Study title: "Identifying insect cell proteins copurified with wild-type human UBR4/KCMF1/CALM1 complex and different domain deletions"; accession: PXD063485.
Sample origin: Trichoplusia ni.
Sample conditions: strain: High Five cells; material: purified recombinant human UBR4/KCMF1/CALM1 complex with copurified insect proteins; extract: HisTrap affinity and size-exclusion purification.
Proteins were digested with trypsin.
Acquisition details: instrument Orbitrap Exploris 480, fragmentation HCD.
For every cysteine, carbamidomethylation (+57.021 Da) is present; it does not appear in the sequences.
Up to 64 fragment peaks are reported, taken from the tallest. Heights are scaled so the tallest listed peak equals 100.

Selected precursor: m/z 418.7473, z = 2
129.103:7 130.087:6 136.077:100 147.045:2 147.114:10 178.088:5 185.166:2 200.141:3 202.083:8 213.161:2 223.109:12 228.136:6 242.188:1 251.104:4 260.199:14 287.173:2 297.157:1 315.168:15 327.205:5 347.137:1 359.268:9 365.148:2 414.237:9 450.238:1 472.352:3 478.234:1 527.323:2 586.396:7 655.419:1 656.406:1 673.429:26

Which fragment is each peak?
147.11,y1
260.20,y2
359.27,y3
472.35,y4
586.40,y5
673.43,y6
251.10,b2
365.15,b3
478.23,b4
129.10,y1-H2O
130.09,y1-NH3
242.19,y2-H2O
655.42,y6-H2O
656.41,y6-NH3
347.14,b3-H2O
223.11,a2
450.24,a4
185.17,internal IV-CO
200.14,internal NI-CO
202.08,internal SN
213.16,internal IV
228.14,internal NI
297.16,internal SNI-H2O
315.17,internal SNI
327.21,internal NIV
414.24,internal SNIV
136.08,Y immonium

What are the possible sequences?
- YSNIVLK	99%

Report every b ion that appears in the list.
b2, b3 and b4.

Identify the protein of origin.
Small ribosomal subunit protein uS13 (LOC113493481, A0A2H4WW82), residues 40 to 46.